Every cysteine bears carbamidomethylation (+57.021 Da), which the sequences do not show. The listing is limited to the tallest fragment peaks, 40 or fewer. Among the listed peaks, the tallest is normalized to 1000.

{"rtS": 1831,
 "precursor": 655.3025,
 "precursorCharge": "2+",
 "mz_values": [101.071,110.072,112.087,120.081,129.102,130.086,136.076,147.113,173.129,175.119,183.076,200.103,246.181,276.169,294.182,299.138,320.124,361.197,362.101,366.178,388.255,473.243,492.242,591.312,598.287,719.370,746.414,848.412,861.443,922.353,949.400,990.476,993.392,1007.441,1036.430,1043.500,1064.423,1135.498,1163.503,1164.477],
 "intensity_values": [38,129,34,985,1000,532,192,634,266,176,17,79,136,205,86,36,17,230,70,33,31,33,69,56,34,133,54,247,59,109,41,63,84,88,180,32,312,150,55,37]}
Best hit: DGFEDSRDAAVK (99%)
PTMs: none | Chemical formula: C54H84N16O22 | Precursor error: -3.2 ppm | Bond coverage: 7 of 11 | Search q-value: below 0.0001
Assignments: 129.102 [y(1)-H2O], 120.081 [imm(F)], 147.113 [y(1)], 130.086 [y(1)-NH3], 1064.423 [b(10)], 1036.430 [a(10)], 1135.498 [a(11)], 246.181 [y(2)], 922.353 [b(8)], 993.392 [b(9)], 990.476 [y(9)], 861.443 [y(8)], 1163.503 [b(11)], 746.414 [y(7)], 112.087 [imm(R-NH3)], 388.255 [y(4)], 320.124 [b(3)]

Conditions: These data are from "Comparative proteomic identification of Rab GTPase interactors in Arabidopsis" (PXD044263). The origin of the sample is Arabidopsis thaliana. Experimental condition: strain: Col-0; material: roots; treatment: naphthyl acetic acid; dose: 5 µM; time: 3 days after treatment (17 days growth); medium: 0.3x Murashige and Skoog, 1% sucrose, liquid; extract: anti-GFP co-immunoprecipitation of crosslinked microsomes. Protease: trypsin. Measurements were performed with Q Exactive as the instrument.